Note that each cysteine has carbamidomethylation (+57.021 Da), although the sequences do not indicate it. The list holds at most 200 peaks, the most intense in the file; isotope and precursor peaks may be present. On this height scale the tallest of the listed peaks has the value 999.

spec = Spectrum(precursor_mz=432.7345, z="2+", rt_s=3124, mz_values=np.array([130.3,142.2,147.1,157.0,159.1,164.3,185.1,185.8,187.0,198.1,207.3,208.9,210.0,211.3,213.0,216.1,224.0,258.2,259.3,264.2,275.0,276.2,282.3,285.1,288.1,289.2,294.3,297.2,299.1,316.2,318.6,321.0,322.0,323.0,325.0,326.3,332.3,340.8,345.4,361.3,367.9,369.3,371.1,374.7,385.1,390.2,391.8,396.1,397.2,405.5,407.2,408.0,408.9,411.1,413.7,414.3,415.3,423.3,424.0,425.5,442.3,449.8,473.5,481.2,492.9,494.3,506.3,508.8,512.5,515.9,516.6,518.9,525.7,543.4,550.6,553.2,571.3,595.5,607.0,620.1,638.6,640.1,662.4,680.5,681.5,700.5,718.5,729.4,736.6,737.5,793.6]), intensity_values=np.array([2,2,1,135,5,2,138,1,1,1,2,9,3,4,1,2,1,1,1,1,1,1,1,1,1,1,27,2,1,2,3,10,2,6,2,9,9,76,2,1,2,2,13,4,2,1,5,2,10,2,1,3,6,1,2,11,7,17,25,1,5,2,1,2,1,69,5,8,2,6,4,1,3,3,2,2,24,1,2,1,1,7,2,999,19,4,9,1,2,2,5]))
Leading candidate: AIWAEFK
Estimated probability: 99%
Modified residues: none
Molecular formula: C43H61N9O10
Backbone bonds with an ion: 3 of 6
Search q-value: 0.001
Observed mass: 863.454 Da
Labelled peaks:
* 157.0 = a2
* 185.1 = b2
* 294.3 = y2
* 340.8 = y5^2
* 424.0 = precursor-18^2
* 494.3 = y4
* 571.3 = b5
* 680.5 = y5
* 681.5 = y5 M+1

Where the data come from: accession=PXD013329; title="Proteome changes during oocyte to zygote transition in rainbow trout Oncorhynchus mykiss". This sample is of Oncorhynchus mykiss origin. Sample details: material: egg; extract: 1% SDS lysate, in-gel trypsin digest. Digested with trypsin. The peptide ions were fragmented by CID; the mass spectrometer was LTQ Orbitrap Elite. Fragment m/z values are accurate only to about 0.5.